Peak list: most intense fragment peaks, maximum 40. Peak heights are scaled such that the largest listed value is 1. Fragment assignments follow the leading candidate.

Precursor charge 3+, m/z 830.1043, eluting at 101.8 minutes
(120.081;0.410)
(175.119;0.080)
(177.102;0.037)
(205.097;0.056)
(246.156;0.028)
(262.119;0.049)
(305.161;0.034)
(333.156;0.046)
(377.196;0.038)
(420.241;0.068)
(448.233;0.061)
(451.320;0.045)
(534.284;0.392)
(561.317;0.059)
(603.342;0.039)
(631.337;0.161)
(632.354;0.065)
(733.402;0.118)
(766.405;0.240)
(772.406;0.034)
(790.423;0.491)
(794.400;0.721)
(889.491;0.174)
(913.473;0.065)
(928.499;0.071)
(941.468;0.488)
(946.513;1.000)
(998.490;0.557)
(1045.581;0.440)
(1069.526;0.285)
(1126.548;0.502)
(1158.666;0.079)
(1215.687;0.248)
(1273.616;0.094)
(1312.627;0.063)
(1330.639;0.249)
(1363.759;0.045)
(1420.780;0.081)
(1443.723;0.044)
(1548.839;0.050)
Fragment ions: 175.12 -> y1 +R | 246.16 -> y2 +A | 377.20 -> y3 +M | 448.23 -> y4 +A | 561.32 -> y5 +L | 632.35 -> y6 +A | 733.40 -> y7 +T | 790.42 -> y8 +G | 889.49 -> y9 +V | 946.51 -> y10 +G | 1045.58 -> y11 +V | 1158.67 -> y12 +L | 1215.69 -> y13 +G | 420.24 -> b1 +[+304.2071]-D | 534.28 -> b2 +N | 631.34 -> b3 +P | 794.40 -> b4 +Y | 941.47 -> b5 +F | 998.49 -> b6 +G | 1069.53 -> b7 +A | 1126.55 -> b8 +G | 1273.62 -> b9 +F | 1330.64 -> b10 +G | 1443.72 -> b11 +L | 772.41 -> y8-H2O | 928.50 -> y10-H2O | 1312.63 -> b10-H2O | 603.34 -> a3 | 766.41 -> a4 | 913.47 -> a5 | 177.10 -> internal FG-CO | 205.10 -> internal FG | 262.12 -> internal GFG | 333.16 -> internal FGAG | 120.08 -> imm. F
Rank 1: [+304.2071]-DNPYFGAGFGLVGVGTALAMAR
Confidence in the match: 99%
Modifications: a TMTpro tag on the N-terminus; Formula: C107[13C]7H175N27[15N]2O31S; Theoretical neutral mass: 2487.2905 Da; Share of listed intensity explained: 97%; Backbone bonds with an ion: 21 of 21; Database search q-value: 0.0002; Protein match: Mitochondrial chaperone BCS1 (Bcs1l, A6JVV4); Protein positions: 12-33; Neutral mass: 2487.291 Da

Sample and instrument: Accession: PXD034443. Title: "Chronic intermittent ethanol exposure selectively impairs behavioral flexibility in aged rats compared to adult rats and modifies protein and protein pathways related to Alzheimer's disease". The sample under study is from Rattus norvegicus. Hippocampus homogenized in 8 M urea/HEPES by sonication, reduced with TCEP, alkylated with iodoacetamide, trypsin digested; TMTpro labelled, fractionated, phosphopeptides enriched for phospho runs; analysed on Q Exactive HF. Sample conditions: material: hippocampus; time: young adult (8 weeks old at start); tmt mix: ethanol gavage and water gavage rats; fraction: 17. Digestion was done with trypsin. The experiment used Q Exactive HF as its mass spectrometer.